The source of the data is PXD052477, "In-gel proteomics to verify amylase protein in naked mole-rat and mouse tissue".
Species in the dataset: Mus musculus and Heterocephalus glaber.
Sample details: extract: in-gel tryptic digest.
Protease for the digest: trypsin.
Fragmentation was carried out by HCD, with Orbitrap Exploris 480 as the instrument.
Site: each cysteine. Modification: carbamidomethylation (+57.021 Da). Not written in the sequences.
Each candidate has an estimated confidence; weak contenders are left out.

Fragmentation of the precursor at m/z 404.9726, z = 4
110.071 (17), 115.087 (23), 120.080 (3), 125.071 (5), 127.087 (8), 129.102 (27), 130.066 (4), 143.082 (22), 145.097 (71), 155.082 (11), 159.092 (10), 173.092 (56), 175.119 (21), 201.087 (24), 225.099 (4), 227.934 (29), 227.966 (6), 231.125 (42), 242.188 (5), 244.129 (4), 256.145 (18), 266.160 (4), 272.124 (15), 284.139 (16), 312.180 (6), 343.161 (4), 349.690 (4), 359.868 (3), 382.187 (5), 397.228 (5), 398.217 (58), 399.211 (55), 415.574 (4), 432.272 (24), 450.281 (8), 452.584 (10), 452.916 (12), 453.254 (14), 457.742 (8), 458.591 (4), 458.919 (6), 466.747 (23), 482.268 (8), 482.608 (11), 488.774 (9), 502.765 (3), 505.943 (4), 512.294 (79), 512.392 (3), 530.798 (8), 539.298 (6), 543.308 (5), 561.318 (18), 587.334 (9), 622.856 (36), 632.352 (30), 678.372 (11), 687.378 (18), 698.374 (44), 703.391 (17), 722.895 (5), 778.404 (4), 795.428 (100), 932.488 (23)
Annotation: 175.12 = y(1), 312.18 = y(2), 399.21 = y(3), 512.29 = y(4), 698.37 = y(5), 349.69 = y(5)++, 795.43 = y(6), 398.22 = y(6)++, 932.49 = y(7), 466.75 = y(7)++, 530.80 = y(8)++, 587.33 = y(9)++, 622.86 = y(10)++, 415.57 = y(10)+++, 687.38 = y(11)++, 458.59 = y(11)+++, 722.90 = y(12)++, 482.27 = y(12)+++, 505.94 = y(13)+++, 173.09 = b(2), 244.13 = b(3), 382.19 = y(3)-NH3, 778.40 = y(6)-NH3, 457.74 = y(7)-H2O++, 678.37 = y(11)-H2O++, 155.08 = b(2)-H2O, 145.10 = a(2), 115.09 = AA-CO internal, 143.08 = AA internal, 201.09 = AE internal, 225.10 = SH internal, 242.19 = LK internal, 256.15 = PW-CO internal, 266.16 = KH internal, 272.12 = AAE internal, 284.14 = PW internal, 343.16 = AAEA internal, 450.28 = ALKH internal, 110.07 = immonium H, 159.09 = immonium W
Match: TAAEALKHPWISHR [near certain]
PTMs: none; Monoisotopic mass: 1615.8583 Da; Matched intensity: 74%; Bond coverage: 13 of 13; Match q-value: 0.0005; Precursor neutral mass: 1615.861 Da; Termini: one end was not made by the enzyme; Residues the ladder does not order: none